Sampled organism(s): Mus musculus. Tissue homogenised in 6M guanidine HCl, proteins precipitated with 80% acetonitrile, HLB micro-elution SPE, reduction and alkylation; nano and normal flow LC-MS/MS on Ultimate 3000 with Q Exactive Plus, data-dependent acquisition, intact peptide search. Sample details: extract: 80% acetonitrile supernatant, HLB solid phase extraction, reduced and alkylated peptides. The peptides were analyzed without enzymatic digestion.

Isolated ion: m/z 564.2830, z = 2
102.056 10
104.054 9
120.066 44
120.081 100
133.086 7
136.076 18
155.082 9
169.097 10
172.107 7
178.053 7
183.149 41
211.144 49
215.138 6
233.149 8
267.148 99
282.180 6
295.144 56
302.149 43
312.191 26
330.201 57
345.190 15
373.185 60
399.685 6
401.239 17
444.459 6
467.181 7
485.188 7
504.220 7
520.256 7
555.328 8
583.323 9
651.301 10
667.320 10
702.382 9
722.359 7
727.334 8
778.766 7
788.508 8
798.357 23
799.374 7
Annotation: y1-H2O (102.056), imm(M) (104.054), y1 (120.066), imm(F) (120.081), int. PG (155.082), int. AP (169.097), int. PL-CO (183.149), int. PL (211.144), y2-H2O (215.138), y2 (233.149), a2 (267.148), int. APL (282.180), b2 (295.144), int. PGF (302.149), y3-H2O (312.191), y3 (330.201), int. PGFA (373.185), y4 (401.239), int. PGFAPL (583.323), y7 (702.382), b6 (727.334), b7 (798.357)
Match: FFMPGFAPLT, 0.99
PTMs: none | Molecular formula: C57H78N10O12S | Calculated mass: 1126.5521 Da | Mass error: -0.6 ppm | Explained intensity: 82% | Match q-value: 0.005